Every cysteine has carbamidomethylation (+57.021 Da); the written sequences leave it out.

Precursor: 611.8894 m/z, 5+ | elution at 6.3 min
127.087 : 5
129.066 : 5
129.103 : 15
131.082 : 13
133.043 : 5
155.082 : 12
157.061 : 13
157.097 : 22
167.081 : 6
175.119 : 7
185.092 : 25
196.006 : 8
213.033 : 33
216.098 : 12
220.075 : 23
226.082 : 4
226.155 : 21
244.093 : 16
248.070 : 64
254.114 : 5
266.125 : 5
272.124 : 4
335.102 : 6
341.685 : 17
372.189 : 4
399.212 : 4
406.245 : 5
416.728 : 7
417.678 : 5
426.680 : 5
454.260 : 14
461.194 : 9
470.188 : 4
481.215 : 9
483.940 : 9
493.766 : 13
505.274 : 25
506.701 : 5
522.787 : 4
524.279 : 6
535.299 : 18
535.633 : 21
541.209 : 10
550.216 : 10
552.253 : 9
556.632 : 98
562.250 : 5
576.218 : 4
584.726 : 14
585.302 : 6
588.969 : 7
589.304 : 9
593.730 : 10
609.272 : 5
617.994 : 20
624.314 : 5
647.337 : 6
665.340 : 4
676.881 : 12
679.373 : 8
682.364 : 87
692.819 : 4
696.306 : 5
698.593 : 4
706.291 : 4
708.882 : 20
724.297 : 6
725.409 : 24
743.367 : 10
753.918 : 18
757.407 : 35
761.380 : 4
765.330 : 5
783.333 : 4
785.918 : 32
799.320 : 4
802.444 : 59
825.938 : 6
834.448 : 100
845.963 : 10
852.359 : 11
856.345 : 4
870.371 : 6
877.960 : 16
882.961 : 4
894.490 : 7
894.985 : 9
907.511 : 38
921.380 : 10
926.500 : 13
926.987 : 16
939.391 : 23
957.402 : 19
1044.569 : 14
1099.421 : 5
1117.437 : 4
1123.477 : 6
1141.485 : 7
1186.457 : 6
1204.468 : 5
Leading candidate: SCSQAGHAGSSSSPSPGPPM[+15.9949]KHPKPSVHSR
Estimated confidence: 99%
Modified residues: oxidation on M20
Chemical formula: C125H199N43O43S2
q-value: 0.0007
Protein's organism: Mus musculus
Observed mass: 3054.411 Da
Order not fixed by the main ion series: S1-C2, Q4-A8, P19-K21, P23-K24, P25-V27, H28-S29
Assigned peaks: 127.09 (internal PG-CO) | 129.07 (internal AG) | 133.04 (immonium C(cam)) | 155.08 (internal PG) | 157.10 (internal SP-CO) | 167.08 (internal SP-H2O) | 175.12 (y1) | 185.09 (internal SP) | 216.10 (internal SQ) | 220.08 (a2) | 226.16 (internal PK) | 248.07 (b2) | 254.11 (internal SSP-H2O) | 266.13 (internal AGH) | 272.12 (internal SSP) | 335.10 (b3) | 341.69 (y6 2+) | 399.21 (y3) | 454.26 (y8 2+) | 505.27 (y13 3+) | 506.70 (b11-H2O 2+) | 522.79 (y9 2+) | 524.28 (y14 3+) | 550.22 (b12-H2O 2+) | 556.63 (y15 3+) | 593.73 (b13-H2O 2+) | 617.99 (y17 3+) | 624.31 (internal PGPPM[+15.9949]K) | 665.34 (y6-NH3) | 676.88 (y12-CH4SO 2+) | 682.36 (y6) | 708.88 (y12 2+) | 725.41 (y13-CH4SO 2+) | 753.92 (y14-CH4SO 2+) | 757.41 (y13 2+) | 785.92 (y14 2+) | 799.32 (b8) | 802.44 (y15-CH4SO 2+) | 825.94 (y15-NH3 2+) | 834.45 (y15 2+) | 845.96 (y16-CH4SO 2+) | 856.35 (b9) | 877.96 (y16 2+) | 907.51 (y8) | 1044.57 (y9) | 1099.42 (b12-H2O) | 1117.44 (b12) | 1186.46 (b13-H2O) | 1204.47 (b13)

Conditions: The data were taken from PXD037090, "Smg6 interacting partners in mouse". The sample was prepared from Mus musculus. Experimental condition: material: testis lysate; treatment: immunoprecipitation with anti-SMG6. Peptides were generated by digestion with trypsin. Mass spectrometer: LTQ Orbitrap Elite. Fragmentation method: HCD.